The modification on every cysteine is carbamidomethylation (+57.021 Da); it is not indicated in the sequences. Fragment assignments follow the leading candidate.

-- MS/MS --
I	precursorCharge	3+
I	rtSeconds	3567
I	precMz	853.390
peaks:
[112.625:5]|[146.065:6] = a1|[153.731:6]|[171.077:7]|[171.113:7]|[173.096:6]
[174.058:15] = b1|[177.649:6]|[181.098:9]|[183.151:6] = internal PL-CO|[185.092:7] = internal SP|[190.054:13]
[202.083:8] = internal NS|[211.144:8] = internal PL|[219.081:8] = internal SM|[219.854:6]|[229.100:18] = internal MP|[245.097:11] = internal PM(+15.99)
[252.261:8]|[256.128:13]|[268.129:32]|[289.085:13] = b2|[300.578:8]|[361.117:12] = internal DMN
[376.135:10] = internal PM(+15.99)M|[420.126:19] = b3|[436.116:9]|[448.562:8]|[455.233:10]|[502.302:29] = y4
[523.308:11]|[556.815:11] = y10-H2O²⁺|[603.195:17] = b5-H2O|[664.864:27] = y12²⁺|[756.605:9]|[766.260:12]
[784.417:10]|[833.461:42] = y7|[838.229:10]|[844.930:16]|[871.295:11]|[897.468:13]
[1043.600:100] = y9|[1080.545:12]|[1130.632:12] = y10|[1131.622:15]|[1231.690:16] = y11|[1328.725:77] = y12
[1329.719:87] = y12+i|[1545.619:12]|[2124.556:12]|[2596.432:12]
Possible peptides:
#1 (+42.01)-MDMNSFSPM(+15.99)MPTSPLSMINQIK (0.40)
#2 (+42.01)-MDMNSFSPMM(+15.99)PTSPLSMINQIK (0.30)
#3 (+42.01)-MDM(+15.99)NSFSPMMPTSPLSMINQIK (0.20)
From protein: Sorting nexin-7 (SNX7, Q9UNH6)
Protein positions: 1-22
Protein's organism: Homo sapiens
Precursor neutral mass: 2557.148 Da

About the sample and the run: Species: Homo sapiens. Digestion: trypsin. Frag. method: HCD.